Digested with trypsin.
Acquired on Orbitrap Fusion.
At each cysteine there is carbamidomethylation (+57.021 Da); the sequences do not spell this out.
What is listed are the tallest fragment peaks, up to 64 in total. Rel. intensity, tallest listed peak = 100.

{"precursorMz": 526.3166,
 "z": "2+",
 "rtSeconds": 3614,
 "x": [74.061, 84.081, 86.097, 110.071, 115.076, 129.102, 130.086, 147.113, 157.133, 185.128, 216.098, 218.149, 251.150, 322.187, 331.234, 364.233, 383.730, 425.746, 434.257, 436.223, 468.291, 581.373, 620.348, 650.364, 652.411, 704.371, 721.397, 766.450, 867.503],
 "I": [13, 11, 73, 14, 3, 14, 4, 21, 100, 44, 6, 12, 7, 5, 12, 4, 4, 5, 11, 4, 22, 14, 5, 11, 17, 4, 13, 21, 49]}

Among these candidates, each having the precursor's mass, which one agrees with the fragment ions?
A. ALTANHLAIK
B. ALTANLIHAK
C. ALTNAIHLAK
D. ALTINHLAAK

Answer: C (ALTNAIHLAK).

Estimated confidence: 99%
Assignments:
- 157.13: a2
- 86.10: L/I immonium
- 867.50: y8
- 185.13: b2
- 468.29: y4
- 147.11: y1
- 766.45: y7
- 652.41: y6
- 581.37: y5
- 129.10: y1-H2O
- 110.07: H immonium
- 721.40: b7
- 74.06: T immonium
- 218.15: y2
- 331.23: y3
- 434.26: y8²⁺
- 84.08: K-NH3 immonium
- 251.15: internal-IH
- 216.10: internal-TN
- 322.19: internal-AIH
- 425.75: y8-NH3²⁺
- 383.73: y7²⁺
- 704.37: b7-NH3
- 364.23: internal-IHL
- 130.09: y1-NH3